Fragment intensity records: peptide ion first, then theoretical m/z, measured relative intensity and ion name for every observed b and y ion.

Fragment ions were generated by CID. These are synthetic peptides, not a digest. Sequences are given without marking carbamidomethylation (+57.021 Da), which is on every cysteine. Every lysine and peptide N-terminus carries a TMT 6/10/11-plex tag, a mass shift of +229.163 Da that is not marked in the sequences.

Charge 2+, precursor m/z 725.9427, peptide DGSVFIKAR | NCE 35
553.848 Th, 999 [y8++]
716.498 Th, 320 [y4+]
1106.688 Th, 230 [y8+]
345.197 Th, 180 [b1+]
603.414 Th, 160 [y3+]
638.887 Th, 150 [b8++]
863.566 Th, 140 [y5+]
1276.767 Th, 110 [b8+]
489.251 Th, 80 [b3+]
588.319 Th, 80 [b4+]
735.387 Th, 60 [b5+]
962.635 Th, 60 [y6+]
848.472 Th, 50 [b6+]
1205.729 Th, 50 [b7+]
1049.667 Th, 40 [y7+]
402.219 Th, 30 [b2+]
246.156 Th, 10 [y2+]
481.821 Th, 10 [y6++]
525.337 Th, 10 [y7++]

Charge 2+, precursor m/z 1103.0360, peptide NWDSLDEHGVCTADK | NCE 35
960.462 Th, 999 [b6+]
645.319 Th, 789 [b3+]
1245.609 Th, 490 [y9+]
979.508 Th, 450 [y7+]
376.276 Th, 440 [y1+]
1829.796 Th, 410 [b14+]
1560.753 Th, 400 [y12+]
823.418 Th, 270 [y5+]
1116.567 Th, 240 [y8+]
1226.564 Th, 220 [b8+]
845.435 Th, 140 [b5+]
1360.636 Th, 140 [y10+]
732.351 Th, 130 [b4+]
1382.654 Th, 120 [b10+]
915.402 Th, 110 [b14++]
1542.684 Th, 110 [b11+]
1283.585 Th, 100 [b9+]
344.213 Th, 90 [b1+]
530.292 Th, 90 [b2+]
922.487 Th, 90 [y6+]
931.433 Th, 90 [y14++]
1473.720 Th, 80 [y11+]
562.340 Th, 70 [y3+]
491.303 Th, 60 [y2+]
780.880 Th, 60 [y12++]
1675.780 Th, 50 [y13+]
1714.769 Th, 50 [b13+]
663.387 Th, 40 [y4+]
642.296 Th, 30 [b9++]
691.831 Th, 30 [b10++]
737.364 Th, 30 [y11++]
822.370 Th, 30 [b12++]
857.888 Th, 30 [b13++]
1861.859 Th, 30 [y14+]
558.787 Th, 20 [y8++]
771.846 Th, 10 [b11++]

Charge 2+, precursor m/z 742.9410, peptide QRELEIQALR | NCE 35
600.383 Th, 999 [y5+]
655.885 Th, 557 [b9++]
885.499 Th, 557 [b5+]
1310.763 Th, 514 [b9+]
563.825 Th, 371 [b7++]
599.343 Th, 371 [b8++]
971.552 Th, 228 [y8+]
842.509 Th, 214 [y7+]
643.372 Th, 157 [b3+]
514.330 Th, 128 [b2+]
1197.679 Th, 128 [b8+]
1126.642 Th, 114 [b7+]
487.299 Th, 71 [y4+]
756.457 Th, 71 [b4+]
358.229 Th, 57 [b1+]
359.240 Th, 57 [y3+]
998.583 Th, 57 [b6+]
1127.653 Th, 57 [y9+]
443.253 Th, 43 [b5++]
499.795 Th, 43 [b6++]
288.203 Th, 29 [y2+]
486.280 Th, 14 [y8++]

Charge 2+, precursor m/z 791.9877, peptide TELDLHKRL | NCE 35
688.371 Th, 999 [b4+]
895.604 Th, 899 [y5+]
726.440 Th, 839 [b8++]
782.520 Th, 519 [y4+]
448.306 Th, 170 [y5++]
460.260 Th, 120 [b2+]
1123.715 Th, 120 [y7+]
562.361 Th, 100 [y7++]
648.390 Th, 100 [b7++]
573.345 Th, 80 [b3+]
505.819 Th, 60 [y6++]
645.461 Th, 50 [y3+]
801.456 Th, 50 [b5+]
1010.631 Th, 50 [y6+]
391.764 Th, 40 [y4++]
1252.757 Th, 40 [y8+]
938.514 Th, 30 [b6+]
1295.772 Th, 30 [b7+]
331.218 Th, 20 [b1+]
626.882 Th, 20 [y8++]

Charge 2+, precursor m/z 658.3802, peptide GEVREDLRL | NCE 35
915.473 Th, 999 [b6+]
401.287 Th, 789 [y3+]
288.203 Th, 210 [y2+]
592.833 Th, 190 [b8++]
416.234 Th, 50 [b2+]
516.314 Th, 40 [y4+]
800.446 Th, 30 [b5+]
900.526 Th, 30 [y7+]
450.767 Th, 20 [y7++]
458.240 Th, 20 [b6++]
515.303 Th, 20 [b3+]
671.404 Th, 20 [b4+]
801.458 Th, 20 [y6+]
514.782 Th, 10 [b7++]
1028.557 Th, 10 [b7+]
1029.569 Th, 10 [y8+]